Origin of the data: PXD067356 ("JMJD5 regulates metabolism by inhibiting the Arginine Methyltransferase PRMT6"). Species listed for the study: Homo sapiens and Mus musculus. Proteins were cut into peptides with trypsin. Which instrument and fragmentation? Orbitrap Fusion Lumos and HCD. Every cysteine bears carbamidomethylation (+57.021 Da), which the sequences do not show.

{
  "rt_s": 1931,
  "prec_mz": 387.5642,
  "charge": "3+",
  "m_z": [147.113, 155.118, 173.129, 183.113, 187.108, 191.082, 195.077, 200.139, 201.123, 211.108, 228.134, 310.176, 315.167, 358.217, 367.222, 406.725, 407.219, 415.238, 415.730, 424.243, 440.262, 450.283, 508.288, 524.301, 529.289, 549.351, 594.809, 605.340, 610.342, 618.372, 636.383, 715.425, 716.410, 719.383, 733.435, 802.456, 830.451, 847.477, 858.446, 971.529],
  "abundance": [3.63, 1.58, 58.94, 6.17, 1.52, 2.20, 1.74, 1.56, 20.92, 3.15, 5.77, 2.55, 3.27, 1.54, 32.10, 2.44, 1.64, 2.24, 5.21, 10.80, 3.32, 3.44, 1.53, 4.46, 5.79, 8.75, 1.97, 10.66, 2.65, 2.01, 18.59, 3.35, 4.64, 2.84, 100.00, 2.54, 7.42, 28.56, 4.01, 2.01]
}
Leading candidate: ISLNPSVRFK
Posterior probability: 0.99
Calculated monoisotopic mass: 1159.6713 Da | Precursor error: -0.5 ppm | Bonds covered: 8 of 9 | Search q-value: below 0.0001 | Source protein: Syntaxin-binding protein 4 (STXBP4, Q6ZWJ1) | Position in protein: 207-216 | Organism: Homo sapiens | Measured neutral mass: 1159.671 Da
Peaks accounted for: 147.113 (y1); 450.283 (y3); 549.351 (y4); 636.383 (y5); 733.435 (y6); 367.222 (y6(2+)); 847.477 (y7); 424.243 (y7(2+)); 524.301 (y9(2+)); 201.123 (b2); 618.372 (y5-H2O); 715.425 (y6-H2O); 716.410 (y6-NH3); 358.217 (y6-H2O(2+)); 830.451 (y7-NH3); 415.238 (y7-H2O(2+)); 415.730 (y7-NH3(2+)); 183.113 (b2-H2O); 173.129 (a2); 187.108 (internal-SV); 200.139 (internal-LN-CO); 228.134 (internal-LN); 315.167 (internal-SLN); 440.262 (internal-PSVR)